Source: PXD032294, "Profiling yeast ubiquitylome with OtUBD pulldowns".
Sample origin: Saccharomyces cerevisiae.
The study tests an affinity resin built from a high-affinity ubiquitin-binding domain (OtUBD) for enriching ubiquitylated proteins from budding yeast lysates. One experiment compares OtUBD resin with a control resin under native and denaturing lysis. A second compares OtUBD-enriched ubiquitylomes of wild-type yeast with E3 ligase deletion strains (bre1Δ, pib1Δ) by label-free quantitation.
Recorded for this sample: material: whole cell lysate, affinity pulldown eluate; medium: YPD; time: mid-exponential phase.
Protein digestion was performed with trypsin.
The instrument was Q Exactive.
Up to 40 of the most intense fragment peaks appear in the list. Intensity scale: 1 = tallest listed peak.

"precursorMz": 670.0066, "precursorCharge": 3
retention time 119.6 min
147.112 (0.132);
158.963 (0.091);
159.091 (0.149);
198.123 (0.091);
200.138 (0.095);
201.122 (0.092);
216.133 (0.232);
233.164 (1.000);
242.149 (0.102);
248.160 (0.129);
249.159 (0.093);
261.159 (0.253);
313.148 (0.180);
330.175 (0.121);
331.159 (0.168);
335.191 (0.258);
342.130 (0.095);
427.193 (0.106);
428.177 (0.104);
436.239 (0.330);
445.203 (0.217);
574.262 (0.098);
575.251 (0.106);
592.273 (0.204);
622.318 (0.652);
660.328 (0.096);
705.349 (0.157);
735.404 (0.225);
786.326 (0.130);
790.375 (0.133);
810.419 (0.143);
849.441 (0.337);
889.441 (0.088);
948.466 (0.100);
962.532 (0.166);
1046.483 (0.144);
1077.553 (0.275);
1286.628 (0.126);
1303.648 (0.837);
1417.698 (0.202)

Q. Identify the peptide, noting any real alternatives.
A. IFDSKNPEDLNIWTSTK 99%

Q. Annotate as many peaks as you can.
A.
ion	m/z
y_1	147.112
y_2	248.160
y_3	335.191
y_4	436.239
y_5	622.318
y_6	735.404
y_7	849.441
y_8	962.532
y_9	1077.553
y_11	1303.648
y_12	1417.698
b_2	261.159
b_6	705.349
b_9	1046.483
y_11-NH3	1286.628
b_4-H2O	445.203
a_2	233.164
int SK-H2O	198.123
int SK	216.133
int DSK-H2O	313.148
int SKN	330.175
int DSK	331.159
int PED	342.130
immonium W	159.091

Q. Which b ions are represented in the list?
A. b2, b6 and b9.

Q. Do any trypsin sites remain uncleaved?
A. 1: after K5.

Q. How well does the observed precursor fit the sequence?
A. The mass error is +1.5 ppm, as the calculated m/z is 670.0056.